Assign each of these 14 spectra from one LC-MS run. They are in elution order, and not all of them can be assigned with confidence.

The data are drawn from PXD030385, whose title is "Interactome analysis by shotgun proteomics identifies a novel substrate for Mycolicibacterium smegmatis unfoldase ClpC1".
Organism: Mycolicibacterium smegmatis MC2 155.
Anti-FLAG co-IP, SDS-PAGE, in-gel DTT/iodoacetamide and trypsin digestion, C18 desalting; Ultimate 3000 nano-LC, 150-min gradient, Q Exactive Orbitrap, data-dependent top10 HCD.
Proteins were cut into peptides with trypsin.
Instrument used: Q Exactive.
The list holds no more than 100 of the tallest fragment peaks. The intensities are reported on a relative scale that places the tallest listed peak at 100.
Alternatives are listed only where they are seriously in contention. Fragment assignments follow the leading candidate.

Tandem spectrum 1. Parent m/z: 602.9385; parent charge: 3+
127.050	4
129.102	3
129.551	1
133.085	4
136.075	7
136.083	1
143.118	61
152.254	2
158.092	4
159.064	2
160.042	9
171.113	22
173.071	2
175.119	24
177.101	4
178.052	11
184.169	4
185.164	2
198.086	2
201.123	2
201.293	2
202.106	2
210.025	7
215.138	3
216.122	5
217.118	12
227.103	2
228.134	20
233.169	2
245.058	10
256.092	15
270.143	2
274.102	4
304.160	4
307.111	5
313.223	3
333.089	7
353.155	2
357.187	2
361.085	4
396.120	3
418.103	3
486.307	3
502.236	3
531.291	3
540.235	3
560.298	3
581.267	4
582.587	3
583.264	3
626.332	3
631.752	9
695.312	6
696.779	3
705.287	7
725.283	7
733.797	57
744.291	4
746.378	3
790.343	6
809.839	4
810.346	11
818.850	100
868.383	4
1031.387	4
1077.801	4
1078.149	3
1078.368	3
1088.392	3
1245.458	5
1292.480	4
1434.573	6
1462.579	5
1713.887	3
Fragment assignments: 175.119 y1 +R | 304.160 y2 +E | 581.267 y4 +NY | 695.312 y5 +N | 631.752 y11++ | 705.287 y12++ +F | 733.797 y13++ +G | 790.343 y14++ +L | 818.850 y15++ +G | 868.383 y16++ +V | 171.113 b2 +AV | 228.134 b3 +G | 158.092 y1-NH3 | 696.779 y12-NH3++ | 725.283 y13-NH3++ | 809.839 y15-H2O++ | 143.118 a2 | 136.075 imm(Y)
Suggested sequence: AVGLGFSQGGSENNYER with a sodium ion in place of a proton (+21.982 Da); the site is not settled - 90%

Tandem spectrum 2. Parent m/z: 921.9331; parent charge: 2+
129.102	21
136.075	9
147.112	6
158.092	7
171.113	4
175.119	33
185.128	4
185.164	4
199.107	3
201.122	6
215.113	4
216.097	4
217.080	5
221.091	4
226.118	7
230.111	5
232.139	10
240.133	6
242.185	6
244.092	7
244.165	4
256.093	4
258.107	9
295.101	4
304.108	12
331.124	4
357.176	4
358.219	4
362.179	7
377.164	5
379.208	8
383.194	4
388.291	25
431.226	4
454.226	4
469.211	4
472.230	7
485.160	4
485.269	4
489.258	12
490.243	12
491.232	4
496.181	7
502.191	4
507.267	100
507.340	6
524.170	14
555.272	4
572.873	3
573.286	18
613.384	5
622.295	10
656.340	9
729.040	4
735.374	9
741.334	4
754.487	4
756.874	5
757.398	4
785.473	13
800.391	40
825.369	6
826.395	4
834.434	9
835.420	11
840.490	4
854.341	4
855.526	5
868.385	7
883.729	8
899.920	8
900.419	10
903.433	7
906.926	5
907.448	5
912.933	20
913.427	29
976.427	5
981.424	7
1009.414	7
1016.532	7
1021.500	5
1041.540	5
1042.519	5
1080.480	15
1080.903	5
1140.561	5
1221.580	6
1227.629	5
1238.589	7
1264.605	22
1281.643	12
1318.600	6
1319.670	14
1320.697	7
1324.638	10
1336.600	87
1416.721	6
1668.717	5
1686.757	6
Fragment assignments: none
Suggested sequence: no reliable match

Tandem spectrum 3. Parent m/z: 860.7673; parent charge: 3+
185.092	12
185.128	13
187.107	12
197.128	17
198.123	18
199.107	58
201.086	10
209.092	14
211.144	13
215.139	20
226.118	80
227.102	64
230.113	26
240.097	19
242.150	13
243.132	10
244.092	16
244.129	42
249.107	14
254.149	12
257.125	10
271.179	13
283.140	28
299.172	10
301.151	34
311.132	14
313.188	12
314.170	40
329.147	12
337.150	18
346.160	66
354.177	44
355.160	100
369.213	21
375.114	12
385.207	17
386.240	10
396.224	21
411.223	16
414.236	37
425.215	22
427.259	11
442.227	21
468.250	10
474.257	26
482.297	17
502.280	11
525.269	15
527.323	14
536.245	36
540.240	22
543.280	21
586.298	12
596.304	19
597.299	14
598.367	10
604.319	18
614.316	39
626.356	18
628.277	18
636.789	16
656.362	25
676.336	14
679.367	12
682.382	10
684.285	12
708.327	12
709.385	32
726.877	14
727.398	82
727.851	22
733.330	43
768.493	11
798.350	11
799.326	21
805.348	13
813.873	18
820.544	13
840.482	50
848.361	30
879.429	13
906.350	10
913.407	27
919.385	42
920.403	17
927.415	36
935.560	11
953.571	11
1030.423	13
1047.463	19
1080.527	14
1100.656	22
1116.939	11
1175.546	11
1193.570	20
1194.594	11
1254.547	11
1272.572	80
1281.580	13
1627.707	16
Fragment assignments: 249.107 y2 +TE | 346.160 y3 +P | 474.257 y4 +K | 733.330 y7 +SGD | 848.361 y8 +D | 919.385 y9 +A | 1047.463 y10 +Q | 1272.572 y12 +PQ | 636.789 y12++ | 813.873 y15++ +PEQ | 215.139 b2 +IT | 414.236 b5 +GAA | 527.323 b6 +L | 656.362 b7 +E | 727.398 b8 +A | 840.482 b9 +L | 953.571 b10 +L | 1030.423 y10-NH3 | 1254.547 y12-H2O | 628.277 y12-NH3++ | 805.348 y15-NH3++ | 197.128 b2-H2O | 254.149 b3-H2O | 396.224 b5-H2O | 709.385 b8-H2O | 935.560 b10-H2O | 386.240 a5 | 230.113 internal-TGA | 301.151 internal-GDK | 313.188 internal-GAAL | 314.170 internal-ALE | 337.150 internal-PEQ-H2O | 354.177 internal-QPQ | 355.160 internal-PEQ | 375.114 internal-DSGD | 385.207 internal-AALE | 425.215 internal-PQQA | 442.227 internal-DKPT | 540.240 internal-PQQAD | 708.327 internal-PEQPQQ
Suggested sequence: ITGAALEALLPEQPQQADSGDKPTE selected as M+1 - 99%

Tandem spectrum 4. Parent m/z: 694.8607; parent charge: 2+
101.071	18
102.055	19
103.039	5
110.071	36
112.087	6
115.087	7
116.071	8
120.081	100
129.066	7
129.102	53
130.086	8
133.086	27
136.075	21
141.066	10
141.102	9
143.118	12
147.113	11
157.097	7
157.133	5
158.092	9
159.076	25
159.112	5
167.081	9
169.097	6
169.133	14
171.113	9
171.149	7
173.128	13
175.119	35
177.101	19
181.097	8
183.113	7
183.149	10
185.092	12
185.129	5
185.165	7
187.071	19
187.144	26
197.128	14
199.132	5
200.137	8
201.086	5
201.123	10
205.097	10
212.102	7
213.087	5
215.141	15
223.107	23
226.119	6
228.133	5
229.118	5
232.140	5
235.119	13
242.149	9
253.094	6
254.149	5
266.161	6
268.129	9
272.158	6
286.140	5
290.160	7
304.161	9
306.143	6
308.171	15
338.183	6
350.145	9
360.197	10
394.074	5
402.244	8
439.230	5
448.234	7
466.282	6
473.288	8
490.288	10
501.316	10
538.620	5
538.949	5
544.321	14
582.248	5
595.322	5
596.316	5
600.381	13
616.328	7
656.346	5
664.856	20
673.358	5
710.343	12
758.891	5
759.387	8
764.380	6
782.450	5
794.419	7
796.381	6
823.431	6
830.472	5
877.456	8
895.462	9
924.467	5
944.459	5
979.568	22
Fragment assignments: 223.107 y2 +FG | 171.113 b2 +AV | 308.171 b3 +H | 794.419 b8 | 895.462 b9 +T | 448.234 b9++ | 205.097 y2-H2O | 290.160 b3-H2O | 877.456 b9-H2O | 439.230 b9-H2O++ | 143.118 a2 | 254.149 internal-ITG-H2O | 272.158 internal-ITG | 306.143 internal-TGF | 110.071 imm(H) | 120.081 imm(F)
Suggested sequence: AVHKGDSVTITGFG - 55%

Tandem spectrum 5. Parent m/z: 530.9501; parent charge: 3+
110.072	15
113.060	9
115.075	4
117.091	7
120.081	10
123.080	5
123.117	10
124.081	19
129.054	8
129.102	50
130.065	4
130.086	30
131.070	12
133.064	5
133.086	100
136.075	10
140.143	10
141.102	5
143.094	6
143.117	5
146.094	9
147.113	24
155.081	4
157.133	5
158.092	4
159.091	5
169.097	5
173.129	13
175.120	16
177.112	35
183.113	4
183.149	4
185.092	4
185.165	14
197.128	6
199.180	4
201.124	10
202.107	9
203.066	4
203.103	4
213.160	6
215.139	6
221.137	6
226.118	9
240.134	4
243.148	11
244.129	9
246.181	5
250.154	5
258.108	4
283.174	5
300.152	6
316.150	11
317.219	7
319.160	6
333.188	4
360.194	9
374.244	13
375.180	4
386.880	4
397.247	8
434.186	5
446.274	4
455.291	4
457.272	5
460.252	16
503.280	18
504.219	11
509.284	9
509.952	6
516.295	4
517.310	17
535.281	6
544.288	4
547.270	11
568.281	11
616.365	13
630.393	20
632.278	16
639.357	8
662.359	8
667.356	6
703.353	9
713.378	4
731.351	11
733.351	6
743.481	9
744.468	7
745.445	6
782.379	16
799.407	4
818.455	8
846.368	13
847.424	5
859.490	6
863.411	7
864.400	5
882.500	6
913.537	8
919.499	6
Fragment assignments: 147.113 y1 +K | 246.181 y2 +V | 317.219 y3 +A | 503.280 y5 +AD | 616.365 y6 +L | 744.468 y7 +K | 859.490 y8 +D | 375.180 b3 +RAM(+15.99) | 504.219 b4 +E | 632.278 b6 +AG | 731.351 b7 +V | 846.368 b8 +D | 544.288 b10++ +KL | 129.102 y1-H2O | 130.086 y1-NH3 | 568.281 b6-CH4SO | 782.379 b8-CH4SO | 535.281 b10-H2O++ | 703.353 a7 | 509.284 p-CH4SO+++
Suggested sequence: RAM(+15.99)EAGVDKLADAVK selected as M+1 - 99%

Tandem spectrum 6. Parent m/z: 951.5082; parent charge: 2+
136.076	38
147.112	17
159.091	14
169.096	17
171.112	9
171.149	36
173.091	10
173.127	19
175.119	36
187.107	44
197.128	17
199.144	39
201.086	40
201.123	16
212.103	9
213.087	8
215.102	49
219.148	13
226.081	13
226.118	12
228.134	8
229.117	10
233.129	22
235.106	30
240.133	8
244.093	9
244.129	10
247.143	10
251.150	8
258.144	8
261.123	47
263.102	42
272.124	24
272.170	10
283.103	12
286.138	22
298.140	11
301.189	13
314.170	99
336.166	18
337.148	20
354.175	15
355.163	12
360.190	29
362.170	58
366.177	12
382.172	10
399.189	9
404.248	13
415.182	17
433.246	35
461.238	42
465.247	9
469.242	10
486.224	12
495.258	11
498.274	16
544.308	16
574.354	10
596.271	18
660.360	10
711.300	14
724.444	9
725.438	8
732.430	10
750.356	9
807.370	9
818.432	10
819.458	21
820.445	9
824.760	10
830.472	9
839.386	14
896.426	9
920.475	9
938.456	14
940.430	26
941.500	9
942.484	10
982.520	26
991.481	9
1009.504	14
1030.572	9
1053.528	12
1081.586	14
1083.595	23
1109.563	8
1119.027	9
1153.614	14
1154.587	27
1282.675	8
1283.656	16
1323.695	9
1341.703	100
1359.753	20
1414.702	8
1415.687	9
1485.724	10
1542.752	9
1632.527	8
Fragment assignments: 147.112 y1 +K | 404.248 y4 +AVS | 574.354 y6 +GI | 732.430 y8 +GT | 819.458 y9 +S | 982.520 y10 +Y | 1081.586 y11 +V | 1341.703 y13 +PY | 199.144 b2 +VV | 314.170 b3 +D | 461.238 b4 +F | 1323.695 y13-H2O | 171.149 a2 | 433.246 a4 | 942.484 p-NH3++ | 240.133 internal-AVS-H2O | 258.144 internal-AVS | 360.190 internal-VPY | 362.170 internal-VDF | 136.076 imm(Y)
Suggested sequence: VVDFVPYVYSGTGIAVSK selected as M+1 - 99%

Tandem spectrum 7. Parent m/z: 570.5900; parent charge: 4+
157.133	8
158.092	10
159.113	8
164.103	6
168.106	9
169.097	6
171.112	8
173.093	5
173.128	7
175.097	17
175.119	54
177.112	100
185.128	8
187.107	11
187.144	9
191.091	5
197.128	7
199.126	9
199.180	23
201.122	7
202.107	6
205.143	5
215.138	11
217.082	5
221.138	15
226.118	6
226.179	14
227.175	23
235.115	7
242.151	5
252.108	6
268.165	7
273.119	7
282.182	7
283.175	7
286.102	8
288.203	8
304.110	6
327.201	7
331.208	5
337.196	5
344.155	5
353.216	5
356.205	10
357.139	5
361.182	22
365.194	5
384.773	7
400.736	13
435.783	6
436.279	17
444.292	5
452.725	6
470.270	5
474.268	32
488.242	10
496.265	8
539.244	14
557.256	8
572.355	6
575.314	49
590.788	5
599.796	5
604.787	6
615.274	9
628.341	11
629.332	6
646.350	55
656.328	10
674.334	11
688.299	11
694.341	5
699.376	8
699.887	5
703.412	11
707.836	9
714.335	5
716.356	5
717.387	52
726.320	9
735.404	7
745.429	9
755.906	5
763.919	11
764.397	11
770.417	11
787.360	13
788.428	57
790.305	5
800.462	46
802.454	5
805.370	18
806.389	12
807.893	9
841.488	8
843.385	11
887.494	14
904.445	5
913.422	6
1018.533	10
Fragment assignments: none
Suggested sequence: no peptide assigned

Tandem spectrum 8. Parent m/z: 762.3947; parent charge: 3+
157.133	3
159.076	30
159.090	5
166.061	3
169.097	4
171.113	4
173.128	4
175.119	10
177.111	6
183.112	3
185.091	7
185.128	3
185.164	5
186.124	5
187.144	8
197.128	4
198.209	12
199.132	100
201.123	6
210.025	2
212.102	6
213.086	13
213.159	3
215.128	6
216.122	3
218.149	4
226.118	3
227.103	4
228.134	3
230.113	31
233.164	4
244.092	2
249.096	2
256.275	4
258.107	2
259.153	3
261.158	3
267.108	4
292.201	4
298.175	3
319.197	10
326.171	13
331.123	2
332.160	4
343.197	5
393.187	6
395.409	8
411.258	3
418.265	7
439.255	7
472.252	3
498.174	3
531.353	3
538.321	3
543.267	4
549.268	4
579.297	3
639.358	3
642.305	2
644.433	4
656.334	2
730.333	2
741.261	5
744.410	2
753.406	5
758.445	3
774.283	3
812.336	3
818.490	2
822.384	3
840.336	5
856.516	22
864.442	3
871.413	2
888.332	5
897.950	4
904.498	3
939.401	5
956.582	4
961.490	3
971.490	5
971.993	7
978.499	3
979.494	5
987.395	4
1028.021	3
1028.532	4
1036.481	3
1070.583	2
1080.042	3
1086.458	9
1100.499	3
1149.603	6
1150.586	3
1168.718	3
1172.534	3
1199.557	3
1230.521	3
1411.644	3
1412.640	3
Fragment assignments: 218.149 y2 +AK | 319.197 y3 +T | 418.265 y4 +V | 531.353 y5 +I | 644.433 y6 +L | 856.516 y8 +PD | 897.950 y16++ | 971.490 y17++ +F | 1028.021 y18++ +L | 159.076 b2 +TG | 230.113 b3 +A | 343.197 b4 +L | 1230.521 b11 | 201.123 y2-NH3 | 212.102 b3-H2O | 472.252 b5-H2O | 326.171 internal-PDL | 439.255 internal-PDLI | 498.174 internal-AC(+57.02)EH | 538.321 internal-PDLIV | 971.993 y17++ 13C | 1028.532 y18++ 13C
Suggested sequence: TGALFAC(+57.02)EHENVVPDLIVTAK selected as M+1 - 99%

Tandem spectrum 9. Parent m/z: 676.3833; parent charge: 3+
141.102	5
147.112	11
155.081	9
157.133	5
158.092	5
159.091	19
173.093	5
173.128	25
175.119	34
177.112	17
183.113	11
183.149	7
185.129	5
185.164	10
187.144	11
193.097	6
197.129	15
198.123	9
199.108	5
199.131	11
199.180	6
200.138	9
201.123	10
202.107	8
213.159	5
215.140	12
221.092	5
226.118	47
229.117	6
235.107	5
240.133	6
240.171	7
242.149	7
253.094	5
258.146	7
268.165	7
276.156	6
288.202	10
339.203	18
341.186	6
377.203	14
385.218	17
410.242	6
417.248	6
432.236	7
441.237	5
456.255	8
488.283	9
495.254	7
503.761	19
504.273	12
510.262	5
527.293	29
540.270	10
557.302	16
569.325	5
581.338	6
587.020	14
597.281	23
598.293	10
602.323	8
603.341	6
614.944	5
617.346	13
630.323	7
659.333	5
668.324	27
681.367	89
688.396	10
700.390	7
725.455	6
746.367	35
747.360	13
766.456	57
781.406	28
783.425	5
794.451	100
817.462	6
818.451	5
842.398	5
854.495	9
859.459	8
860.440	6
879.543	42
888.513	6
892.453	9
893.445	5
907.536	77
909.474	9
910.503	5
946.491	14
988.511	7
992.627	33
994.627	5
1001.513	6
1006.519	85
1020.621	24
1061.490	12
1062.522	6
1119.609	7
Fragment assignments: 147.112 y1 +K | 276.156 y2 +E | 377.203 y3 +T | 540.270 y4 +Y | 597.281 y5 +G | 668.324 y6 +A | 781.406 y7 +L | 909.474 y8 +Q | 1006.519 y9 +P | 503.761 y9++ | 1119.609 y10 +L | 385.218 b3 +RLD | 456.255 b4 +A | 527.293 b5 +A | 681.367 b7 +PG | 341.186 b7++ | 794.451 b8 +I | 907.536 b9 +L | 1020.621 b10 +L | 258.146 y2-H2O | 988.511 y9-H2O | 495.254 y9-NH3++ | 510.262 b5-NH3 | 766.456 a8 | 879.543 a9 | 992.627 a10 | 155.081 internal-PG | 157.133 internal-LA-CO | 185.129 internal-LA | 193.097 internal-GY-CO | 198.123 internal-PQ-CO | 201.123 internal-LD-CO | 221.092 internal-GY | 226.118 internal-PQ | 229.117 internal-LD | 240.133 internal-AAP | 242.149 internal-QL | 268.165 internal-PGI | 339.203 internal-LPQ | 410.242 internal-PQLA | 630.323 internal-PQLAGY
Suggested sequence: RLDAAPGILLPQLAGYTEK selected as M+1 - 99%

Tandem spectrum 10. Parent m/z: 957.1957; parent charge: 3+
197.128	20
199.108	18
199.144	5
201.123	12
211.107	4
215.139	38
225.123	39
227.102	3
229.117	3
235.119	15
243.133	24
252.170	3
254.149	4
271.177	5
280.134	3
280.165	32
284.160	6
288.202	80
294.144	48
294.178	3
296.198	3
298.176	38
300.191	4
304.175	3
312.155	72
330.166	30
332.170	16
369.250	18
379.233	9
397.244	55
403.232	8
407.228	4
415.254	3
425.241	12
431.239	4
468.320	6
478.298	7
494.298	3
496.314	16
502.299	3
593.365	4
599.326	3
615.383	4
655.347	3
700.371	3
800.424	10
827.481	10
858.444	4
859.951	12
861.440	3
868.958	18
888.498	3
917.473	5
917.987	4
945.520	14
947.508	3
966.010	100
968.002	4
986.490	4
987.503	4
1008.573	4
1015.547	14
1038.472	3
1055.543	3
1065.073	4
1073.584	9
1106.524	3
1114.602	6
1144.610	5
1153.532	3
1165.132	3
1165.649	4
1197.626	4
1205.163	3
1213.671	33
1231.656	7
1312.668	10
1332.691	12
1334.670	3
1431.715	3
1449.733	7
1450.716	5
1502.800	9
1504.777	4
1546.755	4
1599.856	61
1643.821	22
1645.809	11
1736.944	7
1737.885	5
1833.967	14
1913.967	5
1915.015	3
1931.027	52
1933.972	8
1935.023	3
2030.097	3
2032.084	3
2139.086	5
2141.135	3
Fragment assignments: 288.202 y2 +IR | 403.232 y3 +D | 502.299 y4 +V | 615.383 y5 +L | 888.498 y7 +C(+57.02)L | 945.520 y8 +G | 1073.584 y9 +Q | 1144.610 y10 +A | 1231.656 y11 +S | 1332.691 y12 +T | 1502.800 y14 +GI | 1599.856 y15 +P | 800.424 y15++ | 1736.944 y16 +H | 868.958 y16++ | 1833.967 y17 +P | 917.473 y17++ | 1931.027 y18 +P | 966.010 y18++ | 2030.097 y19 +V | 1015.547 y19++ | 1065.073 y20++ +V | 1114.602 y21++ +V | 1165.132 y22++ +T | 1213.671 y23++ +P | 243.133 b2 +EL | 330.166 b3 +S | 2141.135 b21 | 271.177 y2-NH3 | 859.951 y16-H2O++ | 1913.967 y18-NH3 | 1205.163 y23-NH3++ | 225.123 b2-H2O | 312.155 b3-H2O | 425.241 b4-H2O | 215.139 a2 | 197.128 internal-VP | 199.108 internal-PT | 199.144 internal-VV | 201.123 internal-LS | 229.117 internal-DI | 235.119 internal-PH | 280.165 internal-SIP-H2O | 296.198 internal-VVP | 298.176 internal-SIP | 300.191 internal-TVV | 332.170 internal-PPH | 397.244 internal-PTVV | 431.239 internal-VPPH | 496.314 internal-PTVVV | 593.365 internal-PTVVVP | 599.326 internal-PPHPGI
Suggested sequence: ELSIPTVVVPPHPGITSAQGC(+57.02)LLVDIR selected as M+1 - 99%

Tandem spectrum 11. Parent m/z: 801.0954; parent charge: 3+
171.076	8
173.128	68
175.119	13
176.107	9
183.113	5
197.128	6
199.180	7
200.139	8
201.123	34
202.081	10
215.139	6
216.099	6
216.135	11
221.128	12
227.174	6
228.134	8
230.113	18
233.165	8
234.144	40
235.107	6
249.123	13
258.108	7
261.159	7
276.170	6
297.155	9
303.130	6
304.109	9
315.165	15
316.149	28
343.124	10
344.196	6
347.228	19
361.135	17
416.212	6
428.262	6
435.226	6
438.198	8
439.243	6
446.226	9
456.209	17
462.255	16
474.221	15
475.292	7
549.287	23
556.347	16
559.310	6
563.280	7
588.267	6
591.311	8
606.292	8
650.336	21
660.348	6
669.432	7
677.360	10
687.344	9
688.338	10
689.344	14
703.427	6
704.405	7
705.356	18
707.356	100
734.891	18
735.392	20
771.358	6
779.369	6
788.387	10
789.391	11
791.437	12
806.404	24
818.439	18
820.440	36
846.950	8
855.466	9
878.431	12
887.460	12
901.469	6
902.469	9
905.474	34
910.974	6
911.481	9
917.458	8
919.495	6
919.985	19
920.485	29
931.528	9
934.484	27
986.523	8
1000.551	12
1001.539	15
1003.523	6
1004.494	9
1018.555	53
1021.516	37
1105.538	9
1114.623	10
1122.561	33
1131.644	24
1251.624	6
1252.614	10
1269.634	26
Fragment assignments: 234.144 y2 +SK | 347.228 y3 +I | 462.255 y4 +D | 549.287 y5 +S | 650.336 y6 +T | 707.356 y7 +G | 820.440 y8 +L | 934.484 y9 +N | 1021.516 y10 +S | 1122.561 y11 +T | 1269.634 y12 +F | 201.123 b2 +TV | 316.149 b3 +D | 591.311 b5 +FK | 705.356 b6 +N | 806.404 b7 +T | 905.474 b8 +V | 1018.555 b9 +L | 1131.644 b10 +I | 216.135 y2-H2O | 689.344 y7-H2O | 917.458 y9-NH3 | 1004.494 y10-NH3 | 1105.538 y11-NH3 | 1251.624 y12-H2O | 1252.614 y12-NH3 | 183.113 b2-H2O | 687.344 b6-H2O | 788.387 b7-H2O | 887.460 b8-H2O | 1000.551 b9-H2O | 1001.539 b9-NH3 | 1114.623 b10-NH3 | 173.128 a2 | 677.360 a6 | 199.180 internal-LI-CO | 200.139 internal-NL-CO | 202.081 internal-SN | 216.099 internal-NT | 221.128 internal-FT-CO | 227.174 internal-LI | 228.134 internal-NL | 233.165 internal-IF-CO | 249.123 internal-FT | 261.159 internal-IF | 276.170 internal-FK | 297.155 internal-NTV-H2O | 303.130 internal-TSN | 315.165 internal-NTV | 361.135 internal-GTSD | 416.212 internal-TSNL | 475.292 internal-LIFT | 789.391 b7-H2O 13C
Suggested sequence: TVDFKNTVLIFTSNLGTSDISK selected as M+1 - 99%

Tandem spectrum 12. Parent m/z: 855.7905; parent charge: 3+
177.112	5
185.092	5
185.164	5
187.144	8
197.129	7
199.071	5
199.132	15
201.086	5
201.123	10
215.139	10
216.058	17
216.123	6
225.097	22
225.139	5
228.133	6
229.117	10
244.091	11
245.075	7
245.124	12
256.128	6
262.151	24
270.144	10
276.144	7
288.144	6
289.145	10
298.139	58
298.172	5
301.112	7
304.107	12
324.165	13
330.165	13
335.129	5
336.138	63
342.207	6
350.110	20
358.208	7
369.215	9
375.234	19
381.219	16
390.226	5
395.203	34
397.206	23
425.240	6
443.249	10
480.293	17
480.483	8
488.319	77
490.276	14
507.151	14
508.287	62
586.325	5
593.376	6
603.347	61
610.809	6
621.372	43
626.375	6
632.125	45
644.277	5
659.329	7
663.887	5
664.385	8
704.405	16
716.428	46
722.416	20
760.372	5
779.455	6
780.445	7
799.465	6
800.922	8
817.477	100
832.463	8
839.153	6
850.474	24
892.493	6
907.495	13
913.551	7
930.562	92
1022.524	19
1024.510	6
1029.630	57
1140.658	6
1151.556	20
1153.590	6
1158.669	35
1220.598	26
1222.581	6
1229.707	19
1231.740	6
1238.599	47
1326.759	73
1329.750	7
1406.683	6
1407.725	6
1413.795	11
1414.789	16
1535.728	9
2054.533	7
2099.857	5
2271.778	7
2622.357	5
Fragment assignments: 262.151 y2 +SR | 375.234 y3 +L | 488.319 y4 +I | 603.347 y5 +D | 716.428 y6 +L | 817.477 y7 +T | 930.562 y8 +L | 1029.630 y9 +V | 1158.669 y10 +E | 1229.707 y11 +A | 1326.759 y12 +P | 663.887 y12++ | 1413.795 y13 +S | 225.097 b2 +HS | 324.165 b3 +V | 395.203 b4 +A | 508.287 b5 +I | 621.372 b6 +L | 722.416 b7 +T | 390.226 b8++ +G | 850.474 b9 +A | 907.495 b10 +G | 1022.524 b11 +D | 1238.599 b13 +ES | 1406.683 b15 +PA | 1535.728 b16 +E | 245.124 y2-NH3 | 358.208 y3-NH3 | 799.465 y7-H2O | 1140.658 y10-H2O | 490.276 b5-H2O | 704.405 b7-H2O | 381.219 b8-H2O++ | 832.463 b9-H2O | 1220.598 b13-H2O | 659.329 b14-H2O++ | 480.293 a5 | 593.376 a6 | 185.092 internal-SP | 187.144 internal-LT-CO | 197.129 internal-LT-H2O | 201.086 internal-AE | 201.123 internal-LS | 215.139 internal-LT | 229.117 internal-EV | 244.091 internal-AGD | 245.075 internal-DE | 256.128 internal-SPA | 298.139 internal-PAE | 301.112 internal-GAGD | 330.165 internal-TLD | 397.206 internal-PAEV | 443.249 internal-EVLT | 664.385 y12++ 13C | 1414.789 y13 13C
Suggested sequence: HSVAILTGAGDESPAEVLTLDILSR selected as M+1 - 99%

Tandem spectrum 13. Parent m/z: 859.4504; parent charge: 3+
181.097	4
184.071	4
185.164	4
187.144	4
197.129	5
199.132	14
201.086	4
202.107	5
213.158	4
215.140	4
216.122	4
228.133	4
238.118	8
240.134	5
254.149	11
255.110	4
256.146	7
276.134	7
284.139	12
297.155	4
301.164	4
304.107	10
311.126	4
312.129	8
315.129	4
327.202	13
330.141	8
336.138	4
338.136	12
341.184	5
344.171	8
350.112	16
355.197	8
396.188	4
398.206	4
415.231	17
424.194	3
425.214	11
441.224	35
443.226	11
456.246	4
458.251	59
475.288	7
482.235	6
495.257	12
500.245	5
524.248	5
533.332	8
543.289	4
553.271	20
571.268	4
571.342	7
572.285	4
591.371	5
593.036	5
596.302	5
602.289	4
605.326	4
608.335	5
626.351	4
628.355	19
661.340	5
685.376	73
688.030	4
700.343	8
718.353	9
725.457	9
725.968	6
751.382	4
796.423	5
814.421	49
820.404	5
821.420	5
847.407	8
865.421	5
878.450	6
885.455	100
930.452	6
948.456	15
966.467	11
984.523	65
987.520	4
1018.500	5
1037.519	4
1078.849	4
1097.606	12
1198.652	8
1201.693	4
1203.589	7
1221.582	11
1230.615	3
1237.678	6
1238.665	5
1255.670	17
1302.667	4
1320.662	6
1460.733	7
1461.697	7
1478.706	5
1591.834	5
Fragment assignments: 458.251 y3 +PWR | 571.342 y4 +L | 628.355 y5 +G | 685.376 y6 +G | 814.421 y7 +E | 885.455 y8 +A | 984.523 y9 +V | 1097.606 y10 +L | 1198.652 y11 +T | 1255.670 y12 +G | 330.141 b5 | 443.226 b6 +I | 500.245 b7 +G | 718.353 b9 +AF | 865.421 b10 +F | 966.467 b11 +T | 1221.582 b14 +PTG | 1320.662 b15 +V | 1478.706 b17 +GT | 344.171 y2-NH3 | 441.224 y3-NH3 | 1237.678 y12-H2O | 1238.665 y12-NH3 | 255.110 b4-H2O | 312.129 b5-H2O | 425.214 b6-H2O | 482.235 b7-H2O | 553.271 b8-H2O | 700.343 b9-H2O | 847.407 b10-H2O | 948.456 b11-H2O | 1203.589 b14-H2O | 1460.733 b17-H2O | 415.231 a6 | 185.164 internal-LV-CO | 187.144 internal-TL-CO | 197.129 internal-TL-H2O | 201.086 internal-AE | 213.158 internal-LV | 215.140 internal-TL | 228.133 internal-GIG | 256.146 internal-PW-CO | 276.134 internal-GAF | 284.139 internal-PW | 315.129 internal-AEGG | 355.197 internal-PTGV | 396.188 internal-FFT
Suggested sequence: AGGSGIGAFFTPTGVGTLVAEGGLPWR selected as M+1 - 99%

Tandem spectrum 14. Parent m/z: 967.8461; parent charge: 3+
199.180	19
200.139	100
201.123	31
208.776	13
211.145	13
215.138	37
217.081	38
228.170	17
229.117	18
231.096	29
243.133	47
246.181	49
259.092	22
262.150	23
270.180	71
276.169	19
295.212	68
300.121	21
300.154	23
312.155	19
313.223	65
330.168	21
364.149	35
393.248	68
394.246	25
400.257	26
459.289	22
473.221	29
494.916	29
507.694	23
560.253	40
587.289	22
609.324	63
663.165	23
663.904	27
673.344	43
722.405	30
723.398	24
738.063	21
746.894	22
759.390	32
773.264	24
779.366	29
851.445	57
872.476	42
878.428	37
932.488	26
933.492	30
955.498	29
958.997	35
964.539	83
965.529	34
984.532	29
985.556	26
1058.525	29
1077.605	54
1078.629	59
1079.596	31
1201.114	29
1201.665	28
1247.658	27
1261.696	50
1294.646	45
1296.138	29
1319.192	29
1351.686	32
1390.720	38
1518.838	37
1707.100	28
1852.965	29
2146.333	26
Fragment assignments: 246.181 y2 +VK | 393.248 y3 +F | 609.324 y5 +SE | 722.405 y6 +L | 851.445 y7 +E | 964.539 y8 +L | 1077.605 y9 +L | 1294.646 y22++ | 200.139 b2 +AK | 313.223 b3 +L | 400.257 b4 +S | 759.390 b7 +TEE | 872.476 b8 +L | 985.556 b9 +L | 228.170 y2-H2O | 1261.696 y11-CH4SO | 1518.838 y13-CH4SO | 295.212 b3-H2O | 1319.192 b23-H2O++ | 300.154 internal-LDA | 312.155 internal-ELS-H2O | 330.168 internal-ELS | 364.149 internal-SEF | 473.221 internal-TEEL
Suggested sequence: AKLSTEELLDAFKEM(+15.99)TLLELSEFVK selected as M+1 - 99%